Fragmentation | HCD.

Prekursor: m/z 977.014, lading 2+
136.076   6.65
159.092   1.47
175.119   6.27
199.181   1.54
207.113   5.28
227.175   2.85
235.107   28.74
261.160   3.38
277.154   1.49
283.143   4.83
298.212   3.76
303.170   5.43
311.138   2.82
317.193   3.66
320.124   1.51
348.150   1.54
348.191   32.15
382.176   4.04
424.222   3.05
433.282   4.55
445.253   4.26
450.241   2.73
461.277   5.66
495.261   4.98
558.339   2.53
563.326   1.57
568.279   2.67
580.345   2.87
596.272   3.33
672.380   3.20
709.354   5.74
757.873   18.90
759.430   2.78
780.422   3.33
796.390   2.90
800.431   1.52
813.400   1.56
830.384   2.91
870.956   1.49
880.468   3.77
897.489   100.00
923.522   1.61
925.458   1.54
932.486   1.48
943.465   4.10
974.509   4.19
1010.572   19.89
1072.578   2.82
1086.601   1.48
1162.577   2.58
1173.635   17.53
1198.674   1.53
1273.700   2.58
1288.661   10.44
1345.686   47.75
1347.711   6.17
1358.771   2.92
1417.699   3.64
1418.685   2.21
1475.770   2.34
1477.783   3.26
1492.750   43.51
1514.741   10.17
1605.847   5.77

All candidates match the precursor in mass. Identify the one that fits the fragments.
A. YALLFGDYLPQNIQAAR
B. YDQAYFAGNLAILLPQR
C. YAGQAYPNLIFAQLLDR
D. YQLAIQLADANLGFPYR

A, sequence YALLFGDYLPQNIQAAR. b and y ions matched in the spectrum: 17 for A, 1 for B, 2 for C and 2 for D.

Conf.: 99%
Peaks accounted for:
y1 +R	175.119
y3 +AA	317.193
y4 +Q	445.253
y5 +I	558.339
y6 +N	672.380
y7 +Q	800.431
y8 +P	897.489
y9 +L	1010.572
y10 +Y	1173.635
y11 +D	1288.661
y12 +G	1345.686
y13 +F	1492.750
y14 +L	1605.847
b2 +YA	235.107
b3 +L	348.191
b4 +L	461.277
b8	943.465
y8-NH3	880.468
a2	207.113
a4	433.282
internal-LL-CO	199.181
internal-LL	227.175
internal-LF	261.160
internal-YL	277.154
internal-ALL	298.212
internal-FGD	320.124
imm Y	136.076